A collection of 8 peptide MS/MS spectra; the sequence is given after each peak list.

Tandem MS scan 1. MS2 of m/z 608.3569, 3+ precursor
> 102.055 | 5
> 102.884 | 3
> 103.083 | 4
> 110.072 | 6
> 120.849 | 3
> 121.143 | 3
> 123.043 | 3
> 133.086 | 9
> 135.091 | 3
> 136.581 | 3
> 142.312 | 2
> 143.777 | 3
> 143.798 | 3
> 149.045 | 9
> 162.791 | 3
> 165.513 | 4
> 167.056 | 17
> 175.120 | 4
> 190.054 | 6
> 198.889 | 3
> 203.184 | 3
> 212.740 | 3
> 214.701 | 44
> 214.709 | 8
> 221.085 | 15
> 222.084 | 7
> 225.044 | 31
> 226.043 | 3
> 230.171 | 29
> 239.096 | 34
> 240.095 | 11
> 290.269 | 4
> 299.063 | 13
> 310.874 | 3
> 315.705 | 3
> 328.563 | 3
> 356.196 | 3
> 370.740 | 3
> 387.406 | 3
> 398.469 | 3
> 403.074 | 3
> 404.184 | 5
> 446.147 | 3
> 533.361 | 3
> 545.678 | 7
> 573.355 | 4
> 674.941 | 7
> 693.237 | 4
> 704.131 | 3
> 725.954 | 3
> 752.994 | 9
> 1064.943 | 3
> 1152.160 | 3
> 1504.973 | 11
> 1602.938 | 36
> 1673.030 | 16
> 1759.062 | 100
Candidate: [+42.0106]-M[+15.9949]EGVEEK[+229.1629]K[+229.1629]K[+229.1629] - highly likely, 90%
Modifications: acetylation on the N-terminus, oxidation on M1, a TMT 6/10/11-plex tag on K7, a TMT 6/10/11-plex tag on K8 and a TMT 6/10/11-plex tag on K9
Intensity explained: 12%
Species: Homo sapiens
Interpreted peaks: y5^2+ at 674.941, y7 at 1504.973, y7^2+ at 752.994, b1 at 190.054, imm(E) at 102.055, cleaved tag at 230.171

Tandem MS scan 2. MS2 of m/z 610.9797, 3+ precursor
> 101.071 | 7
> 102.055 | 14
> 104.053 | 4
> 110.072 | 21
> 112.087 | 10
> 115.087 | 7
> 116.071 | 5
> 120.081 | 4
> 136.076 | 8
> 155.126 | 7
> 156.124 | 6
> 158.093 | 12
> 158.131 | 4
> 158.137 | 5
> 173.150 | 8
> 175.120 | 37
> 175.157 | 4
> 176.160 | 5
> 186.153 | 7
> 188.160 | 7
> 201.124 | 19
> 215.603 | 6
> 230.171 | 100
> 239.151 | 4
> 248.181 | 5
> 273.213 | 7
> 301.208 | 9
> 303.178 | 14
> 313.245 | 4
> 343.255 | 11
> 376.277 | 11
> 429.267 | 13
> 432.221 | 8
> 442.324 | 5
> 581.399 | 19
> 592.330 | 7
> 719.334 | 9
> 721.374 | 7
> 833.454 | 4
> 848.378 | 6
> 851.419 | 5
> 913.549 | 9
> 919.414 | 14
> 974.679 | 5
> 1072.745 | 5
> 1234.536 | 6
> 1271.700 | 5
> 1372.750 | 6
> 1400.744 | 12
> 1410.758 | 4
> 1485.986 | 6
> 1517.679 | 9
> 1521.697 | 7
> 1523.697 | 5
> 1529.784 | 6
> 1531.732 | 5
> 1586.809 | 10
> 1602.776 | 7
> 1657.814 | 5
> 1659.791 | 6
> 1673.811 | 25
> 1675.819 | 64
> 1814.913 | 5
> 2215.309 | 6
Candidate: [+229.1629]-AQYEEMAK[+229.1629]C[+57.0215]SR - almost certain, 99%
Modifications: a TMT 6/10/11-plex tag on the N-terminus, a TMT 6/10/11-plex tag on K8 and carbamidomethylation on C9
Intensity explained: 35%
Species: Homo sapiens
Interpreted peaks: y1 at 175.120, b1 at 301.208, b2 at 429.267, b3 at 592.330, b4 at 721.374, y1-17 at 158.093, y5-17 at 833.454, a1 at 273.213, imm(Q) at 101.071, imm(E) at 102.055, imm(M) at 104.053, imm(R-17) at 112.087, imm(Y) at 136.076, cleaved tag at 230.171

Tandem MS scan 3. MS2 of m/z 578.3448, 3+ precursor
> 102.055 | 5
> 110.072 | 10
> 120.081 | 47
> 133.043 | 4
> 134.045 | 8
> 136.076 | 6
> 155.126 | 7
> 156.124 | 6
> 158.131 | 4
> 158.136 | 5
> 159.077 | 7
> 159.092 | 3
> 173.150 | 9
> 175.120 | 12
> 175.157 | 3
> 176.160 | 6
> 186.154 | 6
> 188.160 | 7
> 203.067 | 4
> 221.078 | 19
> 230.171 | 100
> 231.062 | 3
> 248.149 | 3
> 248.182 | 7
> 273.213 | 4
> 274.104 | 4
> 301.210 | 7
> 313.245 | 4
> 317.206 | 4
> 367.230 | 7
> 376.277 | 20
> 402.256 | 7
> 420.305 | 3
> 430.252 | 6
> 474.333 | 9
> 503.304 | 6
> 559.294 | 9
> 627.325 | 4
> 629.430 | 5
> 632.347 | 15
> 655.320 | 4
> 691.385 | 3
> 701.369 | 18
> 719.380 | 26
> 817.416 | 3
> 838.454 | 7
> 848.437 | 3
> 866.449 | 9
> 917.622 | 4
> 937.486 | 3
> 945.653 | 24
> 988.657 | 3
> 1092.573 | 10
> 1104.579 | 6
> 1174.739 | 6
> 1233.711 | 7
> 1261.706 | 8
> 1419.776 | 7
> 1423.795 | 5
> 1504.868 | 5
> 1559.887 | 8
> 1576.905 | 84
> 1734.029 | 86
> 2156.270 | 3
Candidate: [+229.1629]-AEEWASK[+229.1629]PK[+229.1629] - highly likely, 90%
Modifications: a TMT 6/10/11-plex tag on the N-terminus, a TMT 6/10/11-plex tag on K7 and a TMT 6/10/11-plex tag on K9
Intensity explained: 23%
Species: Homo sapiens
Interpreted peaks: y1 at 376.277, y4 at 917.622, y5 at 988.657, y6 at 1174.739, b1 at 301.210, b2 at 430.252, b3 at 559.294, a1 at 273.213, a2 at 402.256, imm(E) at 102.055, imm(W) at 159.092, cleaved tag at 230.171

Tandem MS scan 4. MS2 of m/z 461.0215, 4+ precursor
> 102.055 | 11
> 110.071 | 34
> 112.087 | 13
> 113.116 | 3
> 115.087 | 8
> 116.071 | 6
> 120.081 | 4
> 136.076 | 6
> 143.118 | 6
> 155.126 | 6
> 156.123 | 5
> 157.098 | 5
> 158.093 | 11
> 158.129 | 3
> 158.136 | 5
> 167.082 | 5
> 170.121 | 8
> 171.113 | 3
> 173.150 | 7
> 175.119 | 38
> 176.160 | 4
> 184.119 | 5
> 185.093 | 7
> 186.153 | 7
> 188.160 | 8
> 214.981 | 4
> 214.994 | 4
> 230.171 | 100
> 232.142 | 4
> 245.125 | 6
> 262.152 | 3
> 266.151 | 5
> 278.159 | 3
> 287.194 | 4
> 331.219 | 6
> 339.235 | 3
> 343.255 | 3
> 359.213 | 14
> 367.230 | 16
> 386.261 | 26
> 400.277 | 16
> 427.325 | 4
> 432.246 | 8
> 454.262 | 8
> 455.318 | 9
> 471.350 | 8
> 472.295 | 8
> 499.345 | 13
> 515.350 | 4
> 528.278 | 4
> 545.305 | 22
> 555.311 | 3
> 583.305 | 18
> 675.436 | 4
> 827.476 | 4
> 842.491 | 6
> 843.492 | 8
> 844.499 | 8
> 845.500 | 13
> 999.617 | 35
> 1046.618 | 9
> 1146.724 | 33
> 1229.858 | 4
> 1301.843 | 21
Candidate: [+229.1629]-HSEIVGLESQK[+229.1629]R - highly likely, 90%
Modifications: a TMT 6/10/11-plex tag on the N-terminus and a TMT 6/10/11-plex tag on K11
Intensity explained: 40%
Species: Homo sapiens
Interpreted peaks: y1 at 175.119, y7 at 1046.618, b1 at 367.230, b1^2+ at 184.119, b2 at 454.262, b3 at 583.305, y1-17 at 158.093, y2-17 at 515.350, a1 at 339.235, a3 at 555.311, imm(E) at 102.055, imm(H) at 110.071, imm(R-17) at 112.087, cleaved tag at 230.171

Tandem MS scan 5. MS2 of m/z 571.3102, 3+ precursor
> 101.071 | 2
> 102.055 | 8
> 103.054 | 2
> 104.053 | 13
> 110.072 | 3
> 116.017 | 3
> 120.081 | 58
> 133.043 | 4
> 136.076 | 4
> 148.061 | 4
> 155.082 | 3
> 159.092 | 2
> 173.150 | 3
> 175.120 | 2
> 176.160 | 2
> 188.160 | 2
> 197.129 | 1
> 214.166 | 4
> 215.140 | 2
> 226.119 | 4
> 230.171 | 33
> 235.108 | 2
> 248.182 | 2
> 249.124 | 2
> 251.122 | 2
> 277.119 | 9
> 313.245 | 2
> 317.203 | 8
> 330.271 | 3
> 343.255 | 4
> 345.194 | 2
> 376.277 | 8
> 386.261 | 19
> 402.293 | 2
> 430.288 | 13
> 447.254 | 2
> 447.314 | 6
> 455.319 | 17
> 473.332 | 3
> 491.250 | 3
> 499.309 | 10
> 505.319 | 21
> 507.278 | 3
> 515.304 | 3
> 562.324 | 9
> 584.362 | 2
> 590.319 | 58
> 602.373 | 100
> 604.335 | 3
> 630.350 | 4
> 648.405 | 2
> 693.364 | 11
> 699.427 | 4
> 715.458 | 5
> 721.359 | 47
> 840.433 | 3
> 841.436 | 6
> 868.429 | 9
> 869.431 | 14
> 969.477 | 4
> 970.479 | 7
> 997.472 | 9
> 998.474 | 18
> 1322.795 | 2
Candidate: [+229.1629]-SLC[+57.0215]MFEIPK[+229.1629]E - almost certain, 99%
Modifications: a TMT 6/10/11-plex tag on the N-terminus, carbamidomethylation on C3 and a TMT 6/10/11-plex tag on K9
Intensity explained: 73%
Species: Homo sapiens
Interpreted peaks: y1 at 148.061, y2 at 505.319, y3 at 602.373, y4 at 715.458, b1 at 317.203, b2 at 430.288, b3 at 590.319, b4 at 721.359, b5 at 868.429, b6 at 997.472, y3-18 at 584.362, a2 at 402.293, a3 at 562.324, a4 at 693.364, a5 at 840.433, a6 at 969.477, int FE-28 at 249.124, int FE at 277.119, int PK[+229.1629] at 455.319, imm(E) at 102.055, imm(M) at 104.053, imm(F) at 120.081, imm(C(cam)) at 133.043, cleaved tag at 230.171

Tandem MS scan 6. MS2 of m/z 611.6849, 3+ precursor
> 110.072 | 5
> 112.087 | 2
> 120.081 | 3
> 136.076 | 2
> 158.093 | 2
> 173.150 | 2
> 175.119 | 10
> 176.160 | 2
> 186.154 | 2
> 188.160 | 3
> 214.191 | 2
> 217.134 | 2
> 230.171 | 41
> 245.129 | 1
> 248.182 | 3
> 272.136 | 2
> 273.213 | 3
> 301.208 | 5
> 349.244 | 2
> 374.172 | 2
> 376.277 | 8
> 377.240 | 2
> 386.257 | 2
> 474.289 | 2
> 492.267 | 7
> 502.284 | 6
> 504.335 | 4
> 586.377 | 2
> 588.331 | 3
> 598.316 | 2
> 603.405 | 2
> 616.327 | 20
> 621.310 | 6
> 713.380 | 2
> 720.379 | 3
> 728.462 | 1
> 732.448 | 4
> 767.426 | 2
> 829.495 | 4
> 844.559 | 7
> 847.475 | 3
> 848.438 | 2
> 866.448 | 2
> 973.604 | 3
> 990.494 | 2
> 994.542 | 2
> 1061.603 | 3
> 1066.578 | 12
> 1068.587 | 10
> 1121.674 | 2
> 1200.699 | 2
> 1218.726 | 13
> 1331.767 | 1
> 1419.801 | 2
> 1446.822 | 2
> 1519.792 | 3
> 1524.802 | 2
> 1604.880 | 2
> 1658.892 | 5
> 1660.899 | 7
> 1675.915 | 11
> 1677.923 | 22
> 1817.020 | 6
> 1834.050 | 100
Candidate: [+229.1629]-ANSNPFEVK[+229.1629]VNR - almost certain, 99%
Modifications: a TMT 6/10/11-plex tag on the N-terminus and a TMT 6/10/11-plex tag on K9
Intensity explained: 29%
Species: Homo sapiens
Interpreted peaks: y1 at 175.119, y5 at 844.559, y6 at 973.604, y9 at 1331.767, b1 at 301.208, b3 at 502.284, b4 at 616.327, b5 at 713.380, y1-17 at 158.093, y2-17 at 272.136, y4-17 at 728.462, y8-17 at 1200.699, b4-18 at 598.316, a1 at 273.213, a3 at 474.289, a4 at 588.331, imm(R-17) at 112.087, imm(F) at 120.081, cleaved tag at 230.171

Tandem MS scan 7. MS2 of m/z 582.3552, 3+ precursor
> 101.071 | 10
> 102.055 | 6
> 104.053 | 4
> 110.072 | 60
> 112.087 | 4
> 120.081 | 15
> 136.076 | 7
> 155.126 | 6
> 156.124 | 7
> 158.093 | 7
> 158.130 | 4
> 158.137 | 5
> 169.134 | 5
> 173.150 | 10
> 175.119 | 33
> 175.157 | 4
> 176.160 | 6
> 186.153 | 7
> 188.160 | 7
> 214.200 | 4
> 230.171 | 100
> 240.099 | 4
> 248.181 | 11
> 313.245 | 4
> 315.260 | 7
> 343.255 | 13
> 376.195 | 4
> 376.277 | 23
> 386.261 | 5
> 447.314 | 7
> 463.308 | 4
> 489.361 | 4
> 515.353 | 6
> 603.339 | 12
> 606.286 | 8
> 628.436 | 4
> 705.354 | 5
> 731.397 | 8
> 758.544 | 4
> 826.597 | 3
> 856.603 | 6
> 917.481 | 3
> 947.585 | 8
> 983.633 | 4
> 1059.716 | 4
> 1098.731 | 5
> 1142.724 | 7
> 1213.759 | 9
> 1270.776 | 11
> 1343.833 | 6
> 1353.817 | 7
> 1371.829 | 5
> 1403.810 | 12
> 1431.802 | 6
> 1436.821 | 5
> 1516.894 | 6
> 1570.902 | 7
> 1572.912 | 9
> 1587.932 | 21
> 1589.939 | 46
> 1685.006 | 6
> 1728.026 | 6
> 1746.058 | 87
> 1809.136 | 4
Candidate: [+229.1629]-LMEQQGALLK[+229.1629]R - highly likely, 90%
Modifications: a TMT 6/10/11-plex tag on the N-terminus and a TMT 6/10/11-plex tag on K10
Intensity explained: 31%
Species: Homo sapiens
Interpreted peaks: y1 at 175.119, y4 at 758.544, y8 at 1142.724, b1 at 343.255, b3 at 603.339, b4 at 731.397, y1-17 at 158.093, y2-17 at 515.353, y3-17 at 628.436, a1 at 315.260, imm(Q) at 101.071, imm(E) at 102.055, imm(M) at 104.053, imm(R-17) at 112.087, cleaved tag at 230.171

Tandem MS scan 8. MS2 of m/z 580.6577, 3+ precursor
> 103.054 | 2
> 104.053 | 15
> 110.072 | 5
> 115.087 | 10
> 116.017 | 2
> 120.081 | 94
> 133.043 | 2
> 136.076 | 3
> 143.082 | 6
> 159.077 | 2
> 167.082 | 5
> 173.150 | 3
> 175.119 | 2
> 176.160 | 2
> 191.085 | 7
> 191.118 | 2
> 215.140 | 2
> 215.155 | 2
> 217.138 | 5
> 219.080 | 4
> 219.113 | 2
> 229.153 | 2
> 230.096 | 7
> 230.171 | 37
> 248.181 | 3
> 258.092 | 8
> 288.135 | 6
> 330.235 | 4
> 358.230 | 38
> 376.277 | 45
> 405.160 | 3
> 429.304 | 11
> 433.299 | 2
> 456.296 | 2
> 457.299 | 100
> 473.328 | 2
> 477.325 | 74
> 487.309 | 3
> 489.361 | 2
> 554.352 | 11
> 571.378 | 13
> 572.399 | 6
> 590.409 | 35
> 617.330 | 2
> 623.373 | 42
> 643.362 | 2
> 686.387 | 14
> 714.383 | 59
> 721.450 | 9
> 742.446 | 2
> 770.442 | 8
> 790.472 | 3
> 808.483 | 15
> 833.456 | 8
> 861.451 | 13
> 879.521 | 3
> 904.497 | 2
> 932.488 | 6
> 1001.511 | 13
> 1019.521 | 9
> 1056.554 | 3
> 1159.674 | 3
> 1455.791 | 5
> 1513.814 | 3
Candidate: [+229.1629]-QVPC[+57.0215]FASMLTK[+229.1629] - almost certain, 99%
Modifications: a TMT 6/10/11-plex tag on the N-terminus, carbamidomethylation on C4 and a TMT 6/10/11-plex tag on K11
Intensity explained: 81%
Species: Homo sapiens
Interpreted peaks: y1 at 376.277, y2 at 477.325, y3 at 590.409, y4 at 721.450, y5 at 808.483, y6 at 879.521, b1 at 358.230, b2 at 457.299, b3 at 554.352, b4 at 714.383, b5 at 861.451, b6 at 932.488, b7 at 1019.521, y3-18 at 572.399, y5-18 at 790.472, b7-18 at 1001.511, a1 at 330.235, a2 at 429.304, a4 at 686.387, a5 at 833.456, a6 at 904.497, int AS at 159.077, int SM-28 at 191.085, int FA-28 at 191.118, int LT at 215.140, int SM at 219.080, int FA at 219.113, int PC[+57.0215]-28 at 230.096, int PC[+57.0215] at 258.092, int PC[+57.0215]F at 405.160, imm(M) at 104.053, imm(F) at 120.081, imm(C(cam)) at 133.043, cleaved tag at 230.171

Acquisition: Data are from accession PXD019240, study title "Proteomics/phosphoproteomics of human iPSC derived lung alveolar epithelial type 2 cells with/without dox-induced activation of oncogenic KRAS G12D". Sample species: Homo sapiens. Proteolysis: trypsin. Measurements were performed with Q Exactive HF-X as the instrument. Fragment m/z values are singly charged equivalents where a charge could be assigned, and as recorded otherwise.